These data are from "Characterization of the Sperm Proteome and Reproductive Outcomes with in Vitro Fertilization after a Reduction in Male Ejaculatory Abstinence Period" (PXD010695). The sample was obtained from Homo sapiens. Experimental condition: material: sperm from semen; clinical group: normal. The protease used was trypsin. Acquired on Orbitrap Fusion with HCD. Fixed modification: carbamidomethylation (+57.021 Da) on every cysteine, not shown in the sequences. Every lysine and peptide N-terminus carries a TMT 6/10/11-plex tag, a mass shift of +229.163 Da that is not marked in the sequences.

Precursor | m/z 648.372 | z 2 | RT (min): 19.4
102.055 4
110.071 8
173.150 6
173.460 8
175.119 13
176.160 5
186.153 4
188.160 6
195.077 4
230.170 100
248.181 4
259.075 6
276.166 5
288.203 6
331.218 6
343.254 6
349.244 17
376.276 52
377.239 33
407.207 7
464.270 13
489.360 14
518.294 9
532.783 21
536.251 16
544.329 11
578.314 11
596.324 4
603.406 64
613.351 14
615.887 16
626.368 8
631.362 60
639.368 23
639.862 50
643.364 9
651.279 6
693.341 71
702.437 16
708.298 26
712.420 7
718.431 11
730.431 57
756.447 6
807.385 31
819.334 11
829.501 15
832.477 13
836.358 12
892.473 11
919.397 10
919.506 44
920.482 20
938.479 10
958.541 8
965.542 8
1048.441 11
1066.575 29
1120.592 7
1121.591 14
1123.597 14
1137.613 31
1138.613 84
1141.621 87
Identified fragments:
- 376.276: y1 +K
- 489.360: y2 +I
- 603.406: y3 +N
- 718.431: y4 +D
- 832.477: y5 +N
- 919.506: y6 +S
- 377.239: b1 +F
- 464.270: b2 +S
- 578.314: b3 +N
- 693.341: b4 +D
- 807.385: b5 +N
- 349.244: a1
- 639.368: precursor-H2O^2
- 639.862: precursor-NH3^2
- 230.170: whole tag
Candidate: FSNDNIK (confidence 99%)
Formula: C52[13C]8H96N12[15N]2O17 | Protein: Tektin-5 (TEKT5, Q96M29) | Taxon: Homo sapiens | Measured neutral mass: 1294.729 Da | Order not shown by the fragments: none
Probably co-isolated: ISGGSVVEMQGDEM[Oxidation]TR (3+, m/z 647.65): y1 175.119, y2 276.166, b4 544.329, b5 631.362, b6 730.431, b7 829.501, b8 958.541